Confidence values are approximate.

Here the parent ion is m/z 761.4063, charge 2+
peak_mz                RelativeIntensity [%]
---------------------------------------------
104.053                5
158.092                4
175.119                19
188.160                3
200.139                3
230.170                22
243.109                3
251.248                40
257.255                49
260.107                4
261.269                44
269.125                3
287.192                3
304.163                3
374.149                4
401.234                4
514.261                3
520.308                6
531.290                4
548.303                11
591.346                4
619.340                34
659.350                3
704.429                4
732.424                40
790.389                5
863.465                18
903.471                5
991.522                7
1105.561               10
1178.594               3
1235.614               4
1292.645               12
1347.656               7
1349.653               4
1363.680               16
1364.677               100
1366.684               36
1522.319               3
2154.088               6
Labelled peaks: 732.424 is b6, 619.340 is b5, 230.170 is whole tag, 175.119 is y1, 863.465 is b7, 548.303 is b4, 1105.561 is b9, 991.522 is b8, 520.308 is a4, 104.053 is immonium M, 903.471 is y7, 790.389 is y6, 1235.614 is y11, 374.149 is int. MQN, 158.092 is y1-NH3, 704.429 is a6, 591.346 is a5, 531.290 is y4, 401.234 is b3, 1178.594 is y10, 659.350 is y5, 514.261 is y4-NH3, 287.192 is b1, 304.163 is y2
Candidate: [+229.1629]-GGGFALMQNIER, almost certain
Mods: a TMT 6/10/11-plex tag on the N-terminus | Formula: C63[13C]4H109N18[15N]O19S | Monoisotopic mass: 1520.7972 Da | Mass error: +0.5 ppm | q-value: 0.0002 | Source protein: Transgelin (MGAL_10B015749, A0A8B6CXE7) | Position in protein: 60-71 | Organism: Mytilus galloprovincialis | Residues whose order the peaks leave open: none

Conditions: Species: Mytilus galloprovincialis. The sample: run type: fraction series; material: gills; mixed conditions: control, solvent control (acetone) and TDCPP 10 µg/L at 7 and 28 days; extract: high pH reversed-phase peptide fraction; fraction: fraction 6. The protease used was trypsin. The data come from LTQ Orbitrap Elite.